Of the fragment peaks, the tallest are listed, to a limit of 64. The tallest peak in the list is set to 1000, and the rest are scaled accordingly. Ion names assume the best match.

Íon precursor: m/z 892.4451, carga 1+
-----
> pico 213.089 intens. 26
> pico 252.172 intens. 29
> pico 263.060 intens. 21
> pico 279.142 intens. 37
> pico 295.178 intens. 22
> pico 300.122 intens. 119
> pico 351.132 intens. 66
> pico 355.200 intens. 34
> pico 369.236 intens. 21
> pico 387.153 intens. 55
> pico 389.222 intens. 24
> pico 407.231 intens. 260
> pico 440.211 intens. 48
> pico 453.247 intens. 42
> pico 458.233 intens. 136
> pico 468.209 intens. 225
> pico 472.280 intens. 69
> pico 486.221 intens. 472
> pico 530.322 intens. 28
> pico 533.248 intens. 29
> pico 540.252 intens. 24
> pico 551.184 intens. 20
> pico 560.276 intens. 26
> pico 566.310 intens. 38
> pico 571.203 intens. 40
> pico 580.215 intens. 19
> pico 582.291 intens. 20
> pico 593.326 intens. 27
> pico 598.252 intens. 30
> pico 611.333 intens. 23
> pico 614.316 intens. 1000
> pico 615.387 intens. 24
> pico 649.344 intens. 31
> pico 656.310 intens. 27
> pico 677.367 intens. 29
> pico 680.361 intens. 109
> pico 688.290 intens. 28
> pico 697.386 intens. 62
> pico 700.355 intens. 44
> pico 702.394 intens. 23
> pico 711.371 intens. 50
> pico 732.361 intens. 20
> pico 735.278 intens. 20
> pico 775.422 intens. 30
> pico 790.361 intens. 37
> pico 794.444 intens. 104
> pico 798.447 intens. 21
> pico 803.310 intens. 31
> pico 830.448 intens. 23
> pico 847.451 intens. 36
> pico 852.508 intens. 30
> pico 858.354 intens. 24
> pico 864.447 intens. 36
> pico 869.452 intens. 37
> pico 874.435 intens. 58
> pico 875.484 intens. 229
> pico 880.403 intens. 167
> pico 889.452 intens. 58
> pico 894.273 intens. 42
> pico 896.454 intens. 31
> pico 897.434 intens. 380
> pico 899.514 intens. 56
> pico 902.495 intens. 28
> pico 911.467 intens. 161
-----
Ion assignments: 614.316 [b6+]; 486.221 [b5+]; 407.231 [y3+]; 468.209 [b5-H2O+]; 458.233 [a5+]; 300.122 [b3+]; 680.361 [y6+]; 874.435 [precursor-H2O+]; 387.153 [b4+]; 711.371 [b7+]; 279.142 [y2+]; 593.326 [y5+]; 213.089 [b2+]; 389.222 [y3-H2O+]
Leading candidate: PDSSVKPY
Confidence: firm, 99%
Formula: C40H61N9O14; Backbone bonds with an ion: 6 of 7; Source protein: Fibrinogen beta chain (FGB, P02675); Position in protein: 259-266; Neutral mass: 891.438 Da; Residues whose order the peaks leave open: P1-D2

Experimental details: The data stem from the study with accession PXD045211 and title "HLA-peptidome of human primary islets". Species sampled: Homo sapiens. The study asks how interferon-alpha changes the HLA class I peptide repertoire presented by pancreatic beta cells, relevant to type 1 diabetes. This dataset holds the validation arm: HLA-I-bound peptides eluted from untreated primary human islet preparations from two non-diabetic donors, each injected twice. These peptides were analyzed without prior protease digestion. The mass spectrometer was timsTOF SCP.